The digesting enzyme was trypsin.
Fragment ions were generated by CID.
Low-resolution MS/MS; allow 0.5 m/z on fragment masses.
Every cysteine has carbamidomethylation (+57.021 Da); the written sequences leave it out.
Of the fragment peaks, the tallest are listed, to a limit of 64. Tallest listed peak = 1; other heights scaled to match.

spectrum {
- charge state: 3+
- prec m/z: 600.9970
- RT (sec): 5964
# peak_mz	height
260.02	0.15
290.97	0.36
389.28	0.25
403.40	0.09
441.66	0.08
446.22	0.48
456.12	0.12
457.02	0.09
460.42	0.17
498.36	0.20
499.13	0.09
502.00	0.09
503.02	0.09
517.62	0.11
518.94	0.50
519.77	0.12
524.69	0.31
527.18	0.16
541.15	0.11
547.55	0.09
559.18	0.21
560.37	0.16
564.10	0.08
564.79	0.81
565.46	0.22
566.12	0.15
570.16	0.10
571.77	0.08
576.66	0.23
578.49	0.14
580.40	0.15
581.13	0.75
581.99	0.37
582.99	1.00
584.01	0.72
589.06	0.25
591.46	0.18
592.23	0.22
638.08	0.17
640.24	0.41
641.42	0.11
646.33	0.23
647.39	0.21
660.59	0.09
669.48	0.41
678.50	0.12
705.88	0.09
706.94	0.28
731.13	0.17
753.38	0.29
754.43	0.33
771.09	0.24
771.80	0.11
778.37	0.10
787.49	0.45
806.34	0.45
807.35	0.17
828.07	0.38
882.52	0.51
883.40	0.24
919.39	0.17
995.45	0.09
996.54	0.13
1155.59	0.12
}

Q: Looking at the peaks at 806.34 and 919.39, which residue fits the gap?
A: The difference is 113.05, which corresponds to leucine or isoleucine (L/I), residue mass 113.08.

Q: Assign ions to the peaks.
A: 260.02 y2 | 389.28 y3 | 441.66 b9²⁺ | 446.22 y4 | 456.12 b5 | 460.42 y8²⁺ | 498.36 b10²⁺ | 524.69 y9²⁺ | 527.18 b6 | 559.18 y5 | 578.49 b11²⁺ | 581.13 y10²⁺ | 638.08 y11²⁺ | 640.24 b7 | 641.42 b7 iso1 | 646.33 y6 | 669.48 b13-H2O²⁺ | 678.50 b13²⁺ | 706.94 b14²⁺ | 731.13 y13²⁺ | 753.38 b8 | 787.49 y14²⁺ | 806.34 y7 | 807.35 y7 iso1 | 828.07 b16²⁺ | 882.52 b9 | 883.40 b9 iso1 | 919.39 y8 | 995.45 b10 | 1155.59 b11

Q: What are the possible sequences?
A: AGVLDAILELCSLGELK (99%)

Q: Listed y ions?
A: y2, y3, y4, y5, y6, y7, y8, y9, y10, y11, y13 and y14.

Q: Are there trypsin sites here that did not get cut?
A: Missed sites: 0.

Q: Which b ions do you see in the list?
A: b5, b6, b7, b8, b9, b10, b11, b13, b14 and b16.

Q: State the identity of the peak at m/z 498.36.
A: m/z 498.36 is identified as b10²⁺, representing the first 10 residues (AGVLDAILEL), charge 2+.